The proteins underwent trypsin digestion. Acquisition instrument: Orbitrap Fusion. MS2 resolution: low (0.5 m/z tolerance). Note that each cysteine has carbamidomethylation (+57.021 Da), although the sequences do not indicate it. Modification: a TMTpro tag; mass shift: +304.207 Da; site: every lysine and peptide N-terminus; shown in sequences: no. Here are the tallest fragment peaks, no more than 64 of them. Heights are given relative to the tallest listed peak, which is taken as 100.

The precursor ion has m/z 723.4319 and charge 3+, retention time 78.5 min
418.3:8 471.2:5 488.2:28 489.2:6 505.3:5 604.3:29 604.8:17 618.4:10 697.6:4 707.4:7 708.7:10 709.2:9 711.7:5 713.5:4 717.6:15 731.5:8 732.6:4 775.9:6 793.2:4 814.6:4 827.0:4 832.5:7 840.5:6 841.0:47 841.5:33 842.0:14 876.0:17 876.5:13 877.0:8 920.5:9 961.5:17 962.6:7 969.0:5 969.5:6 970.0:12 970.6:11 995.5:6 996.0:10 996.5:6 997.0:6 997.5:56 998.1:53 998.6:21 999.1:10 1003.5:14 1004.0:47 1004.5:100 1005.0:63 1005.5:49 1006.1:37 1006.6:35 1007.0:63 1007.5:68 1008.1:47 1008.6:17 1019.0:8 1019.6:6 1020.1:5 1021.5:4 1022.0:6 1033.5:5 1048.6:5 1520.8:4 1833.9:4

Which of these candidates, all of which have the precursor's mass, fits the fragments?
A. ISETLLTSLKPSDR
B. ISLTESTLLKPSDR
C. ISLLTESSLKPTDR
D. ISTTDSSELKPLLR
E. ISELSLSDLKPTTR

Best fit: C

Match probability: 0.99
Annotated peaks:
997.5 b_13 2+
841.0 b_10 2+
604.3 y_8 2+
488.2 y_4
876.0 y_13 2+
961.5 b_6
717.6 parent-H2O 3+
618.4 b_3
920.5 y_5
418.3 b_1
731.5 b_4
962.6 b_6 iso1
489.2 y_4 iso1
775.9 y_11 2+
471.2 y_4-NH3
1033.5 y_6
505.3 b_2
1048.6 b_7
713.5 b_4-H2O
732.6 b_4 iso1
814.6 b_5-H2O